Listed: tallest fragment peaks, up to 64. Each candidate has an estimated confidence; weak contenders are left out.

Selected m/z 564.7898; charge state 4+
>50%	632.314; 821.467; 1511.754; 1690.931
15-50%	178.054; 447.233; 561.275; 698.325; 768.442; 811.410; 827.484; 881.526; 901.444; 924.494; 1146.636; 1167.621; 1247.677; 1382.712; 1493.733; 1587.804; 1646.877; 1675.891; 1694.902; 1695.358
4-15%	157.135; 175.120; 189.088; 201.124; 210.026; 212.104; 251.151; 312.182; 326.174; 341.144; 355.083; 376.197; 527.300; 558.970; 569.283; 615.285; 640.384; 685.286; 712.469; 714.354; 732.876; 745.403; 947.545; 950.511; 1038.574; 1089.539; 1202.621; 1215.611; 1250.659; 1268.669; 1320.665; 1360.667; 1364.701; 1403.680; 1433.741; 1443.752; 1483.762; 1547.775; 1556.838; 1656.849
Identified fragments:
- y(1) +R, 175.120
- y(3) +NS, 376.197
- y(4) +A, 447.233
- y(5) +N, 561.275
- y(6) +A, 632.314
- y(7) +I, 745.403
- y(10) +TNE, 1089.539
- b(6), 827.484
- b(8) +PN, 1038.574
- b(9) +E, 1167.621
- b(10) +T, 1268.669
- b(11) +N, 1382.712
- b(12) +E, 1511.754
- y(6)-NH3, 615.285
- b(10)-H2O, 1250.659
- b(11)-H2O, 1364.701
- b(12)-H2O, 1493.733
- a(12), 1483.762
- int LDP, 326.174
- int PNETNE, 685.286
Match: KK[+57.0215]VWLDPNETNEIANANSR (speculative, 25%) / [+57.0215]-KKVWLDPNETNEIANANSR (speculative, 25%) / K[+57.0215]KVWLDPNETNEIANANSR (speculative, 20%)
Neutral mass: 2255.130 Da

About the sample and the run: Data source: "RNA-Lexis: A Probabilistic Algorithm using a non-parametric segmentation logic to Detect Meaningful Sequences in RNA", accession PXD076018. Taxonomy: Homo sapiens. Enzymatic digestion was performed using trypsin. Tandem mass spectra were obtained on Orbitrap Exploris 480. Fragment peaks have been charge-reduced to 1+ wherever their charge could be determined.